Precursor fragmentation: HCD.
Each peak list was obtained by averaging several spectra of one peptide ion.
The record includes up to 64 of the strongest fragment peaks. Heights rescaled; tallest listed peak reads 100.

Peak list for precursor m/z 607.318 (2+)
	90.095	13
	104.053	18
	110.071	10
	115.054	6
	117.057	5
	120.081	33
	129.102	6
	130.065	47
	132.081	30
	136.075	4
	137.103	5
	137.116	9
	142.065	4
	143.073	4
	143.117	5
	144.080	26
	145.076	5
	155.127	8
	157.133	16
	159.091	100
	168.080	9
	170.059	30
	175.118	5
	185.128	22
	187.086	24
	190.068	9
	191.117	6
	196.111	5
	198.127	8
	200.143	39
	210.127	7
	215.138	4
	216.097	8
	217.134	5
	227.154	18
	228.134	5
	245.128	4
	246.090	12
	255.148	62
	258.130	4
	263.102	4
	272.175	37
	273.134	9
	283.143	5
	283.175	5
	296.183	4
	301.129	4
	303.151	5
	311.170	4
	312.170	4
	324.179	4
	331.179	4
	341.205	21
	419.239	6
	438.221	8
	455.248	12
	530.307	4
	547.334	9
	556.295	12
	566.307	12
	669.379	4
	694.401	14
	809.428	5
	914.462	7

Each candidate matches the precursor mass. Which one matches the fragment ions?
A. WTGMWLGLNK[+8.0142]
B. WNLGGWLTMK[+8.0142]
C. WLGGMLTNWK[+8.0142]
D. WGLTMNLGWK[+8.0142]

Answer C: WLGGMLTNWK[+8.0142]. The matched b and y ions number 1 for A, 2 for B, 6 for C and 2 for D.

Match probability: 0.99
Ions assigned: 104.053: imm. M, 137.116: y1-H2O, 155.127: y1, 159.091: imm. W, 228.134: internal LGG, 246.090: internal GGM, 272.175: a2, 324.179: y2-NH3, 341.205: y2, 438.221: y3-NH3, 455.248: y3, 556.295: y4, 669.379: y5, 914.462: y8